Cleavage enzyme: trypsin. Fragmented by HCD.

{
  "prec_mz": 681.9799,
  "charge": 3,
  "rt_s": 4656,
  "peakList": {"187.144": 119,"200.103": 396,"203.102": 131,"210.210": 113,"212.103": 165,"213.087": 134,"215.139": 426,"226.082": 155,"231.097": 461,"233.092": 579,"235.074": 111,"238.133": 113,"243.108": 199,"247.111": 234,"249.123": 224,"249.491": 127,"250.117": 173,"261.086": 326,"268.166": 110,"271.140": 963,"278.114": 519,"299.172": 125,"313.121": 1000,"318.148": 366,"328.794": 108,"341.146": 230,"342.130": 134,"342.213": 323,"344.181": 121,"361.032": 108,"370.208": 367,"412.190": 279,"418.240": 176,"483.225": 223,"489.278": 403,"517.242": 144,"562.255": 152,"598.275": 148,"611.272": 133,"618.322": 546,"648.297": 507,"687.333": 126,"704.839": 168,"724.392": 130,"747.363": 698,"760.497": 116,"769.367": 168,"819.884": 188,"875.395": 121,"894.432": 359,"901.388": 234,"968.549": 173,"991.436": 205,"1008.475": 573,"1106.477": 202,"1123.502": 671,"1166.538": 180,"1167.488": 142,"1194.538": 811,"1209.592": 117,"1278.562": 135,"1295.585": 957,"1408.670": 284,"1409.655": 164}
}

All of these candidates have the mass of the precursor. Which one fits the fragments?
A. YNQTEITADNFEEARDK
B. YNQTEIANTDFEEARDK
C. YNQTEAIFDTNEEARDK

Option A. Looking at matched b and y ions, we get 16 for A, 12 for B and 9 for C.

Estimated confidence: 99%
Ions assigned: 418.240 = y3, 489.278 = y4, 618.322 = y5, 747.363 = y6, 894.432 = y7, 1008.475 = y8, 1123.502 = y9, 562.255 = y9++, 1194.538 = y10, 1295.585 = y11, 648.297 = y11++, 1408.670 = y12, 704.839 = y12++, 769.367 = y13++, 819.884 = y14++, 278.114 = b2, 1106.477 = y9-NH3, 1278.562 = y11-NH3, 875.395 = y15-NH3++, 261.086 = b2-NH3, 250.117 = a2, 187.144 = int. IT-CO, 203.102 = int. TE-CO, 213.087 = int. TE-H2O, 215.139 = int. IT, 231.097 = int. TE, 243.108 = int. NQ, 344.181 = int. TEI